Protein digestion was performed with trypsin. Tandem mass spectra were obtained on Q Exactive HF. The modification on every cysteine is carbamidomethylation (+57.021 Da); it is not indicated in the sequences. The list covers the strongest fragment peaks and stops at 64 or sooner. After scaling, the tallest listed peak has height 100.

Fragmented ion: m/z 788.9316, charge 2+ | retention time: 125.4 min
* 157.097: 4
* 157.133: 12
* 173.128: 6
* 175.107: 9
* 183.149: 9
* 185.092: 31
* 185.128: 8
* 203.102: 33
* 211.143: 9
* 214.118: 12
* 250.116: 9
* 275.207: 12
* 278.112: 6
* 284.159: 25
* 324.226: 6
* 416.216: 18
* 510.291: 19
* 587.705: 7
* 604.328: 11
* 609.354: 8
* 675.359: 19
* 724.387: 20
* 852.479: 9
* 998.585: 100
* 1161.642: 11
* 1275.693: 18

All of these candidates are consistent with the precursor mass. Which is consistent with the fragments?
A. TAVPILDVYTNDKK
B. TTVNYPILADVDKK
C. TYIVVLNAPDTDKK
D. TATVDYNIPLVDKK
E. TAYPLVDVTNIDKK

B
Counting the matched b and y ions gives 1 for A, 8 for B, 1 for C, 1 for D and 1 for E.

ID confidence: 99%
What each peak is:
- int. LA-CO, 157.133
- a2, 175.107
- int. PI-CO, 183.149
- b2-H2O, 185.092
- int. LA, 185.128
- b2, 203.102
- int. PI, 211.143
- int. VN, 214.118
- int. NY-CO, 250.116
- y2, 275.207
- int. NY, 278.112
- b3-H2O, 284.159
- int. PIL, 324.226
- b4, 416.216
- int. PILAD, 510.291
- y5, 604.328
- y6, 675.359
- y9, 998.585
- y10, 1161.642
- y11, 1275.693